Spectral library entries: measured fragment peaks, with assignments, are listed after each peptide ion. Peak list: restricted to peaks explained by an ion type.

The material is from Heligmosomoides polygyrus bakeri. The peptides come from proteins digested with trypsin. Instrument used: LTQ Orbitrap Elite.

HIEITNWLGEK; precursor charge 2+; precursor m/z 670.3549
223.1548, 100 = a2
1089.5562, 96 = y9
251.1482, 79 = b2
110.0704, 56 = H immonium
1202.6400, 32 = y10
333.1764, 29 = y3
847.4313, 18 = y7
960.5162, 18 = y8
894.4472, 17 = b7
446.2610, 15 = y4
147.1108, 15 = y1
362.1821, 13 = b3-18
380.1928, 13 = b3
159.0895, 13 = W immonium
708.3680, 12 = b6
661.3477, 11 = prec-18(2+)
493.2774, 8 = b4
1071.5433, 7 = y9-18
1007.5280, 7 = b8
632.3406, 7 = y5
746.3827, 6 = y6
1193.5918, 5 = b10
258.1417, 5 = y2-18
1064.5480, 5 = b9
866.4539, 4 = a7
ID confidence: very high, 99%

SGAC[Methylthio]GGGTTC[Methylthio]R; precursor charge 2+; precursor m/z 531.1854
697.2748, 100 = y7
846.2718, 84 = y8
216.0974, 71 = b3
145.0592, 61 = b2
640.2539, 36 = y6
583.2333, 15 = y5
917.3094, 12 = y9
117.0646, 9 = a2
423.6400, 7 = y8(2+)
526.2120, 7 = y4
425.1631, 6 = y3
ID confidence: very high, 99%